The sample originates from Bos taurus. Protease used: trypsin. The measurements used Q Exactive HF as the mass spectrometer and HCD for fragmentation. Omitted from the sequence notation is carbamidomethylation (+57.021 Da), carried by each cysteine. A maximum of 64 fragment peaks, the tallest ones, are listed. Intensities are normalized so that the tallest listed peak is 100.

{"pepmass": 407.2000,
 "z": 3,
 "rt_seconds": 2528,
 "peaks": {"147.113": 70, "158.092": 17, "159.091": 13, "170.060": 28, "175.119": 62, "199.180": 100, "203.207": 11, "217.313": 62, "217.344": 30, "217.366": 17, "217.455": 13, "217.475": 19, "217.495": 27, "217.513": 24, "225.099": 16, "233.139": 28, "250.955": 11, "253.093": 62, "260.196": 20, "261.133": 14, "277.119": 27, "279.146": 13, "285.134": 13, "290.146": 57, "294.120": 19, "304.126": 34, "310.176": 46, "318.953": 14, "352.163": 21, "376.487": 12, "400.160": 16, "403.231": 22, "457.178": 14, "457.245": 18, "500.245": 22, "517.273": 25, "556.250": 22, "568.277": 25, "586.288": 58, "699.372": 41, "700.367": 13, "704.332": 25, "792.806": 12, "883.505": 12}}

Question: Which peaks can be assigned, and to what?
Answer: 175.119 [y1] | 290.146 [y2] | 403.231 [y3] | 517.273 [y4] | 352.163 [b3] | 556.250 [b5] | 158.092 [y1-NH3] | 500.245 [y4-NH3] | 704.332 [y6-NH3] | 400.160 [DHF internal]

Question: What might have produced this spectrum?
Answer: VDHFGFNIDR, 0.99

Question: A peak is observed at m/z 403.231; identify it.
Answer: m/z 403.231 corresponds to y3, i.e. the last 3 residues (IDR), charge 1+.